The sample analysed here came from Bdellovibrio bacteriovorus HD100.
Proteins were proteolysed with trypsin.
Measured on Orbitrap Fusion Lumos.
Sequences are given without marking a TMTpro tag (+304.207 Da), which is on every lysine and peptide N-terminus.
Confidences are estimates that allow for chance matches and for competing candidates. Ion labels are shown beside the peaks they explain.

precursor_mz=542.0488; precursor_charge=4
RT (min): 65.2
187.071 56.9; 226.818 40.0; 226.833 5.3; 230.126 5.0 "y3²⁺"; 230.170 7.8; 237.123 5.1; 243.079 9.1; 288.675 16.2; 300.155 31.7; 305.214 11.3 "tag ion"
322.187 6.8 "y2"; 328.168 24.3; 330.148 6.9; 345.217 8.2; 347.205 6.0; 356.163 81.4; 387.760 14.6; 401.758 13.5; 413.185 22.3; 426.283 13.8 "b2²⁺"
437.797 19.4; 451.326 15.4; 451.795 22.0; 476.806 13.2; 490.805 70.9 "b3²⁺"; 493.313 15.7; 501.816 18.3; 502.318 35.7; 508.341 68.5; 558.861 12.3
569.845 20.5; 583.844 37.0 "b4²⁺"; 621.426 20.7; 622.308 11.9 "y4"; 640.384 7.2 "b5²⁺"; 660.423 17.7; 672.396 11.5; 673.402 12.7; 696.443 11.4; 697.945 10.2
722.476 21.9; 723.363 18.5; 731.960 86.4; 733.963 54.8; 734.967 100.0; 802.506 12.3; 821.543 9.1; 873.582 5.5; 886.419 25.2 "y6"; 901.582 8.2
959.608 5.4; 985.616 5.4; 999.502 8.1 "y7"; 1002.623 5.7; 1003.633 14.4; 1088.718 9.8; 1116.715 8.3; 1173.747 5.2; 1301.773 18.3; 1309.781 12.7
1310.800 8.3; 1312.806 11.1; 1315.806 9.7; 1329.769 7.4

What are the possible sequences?
KNEWIYTYHFR
Estimated probability: 0.99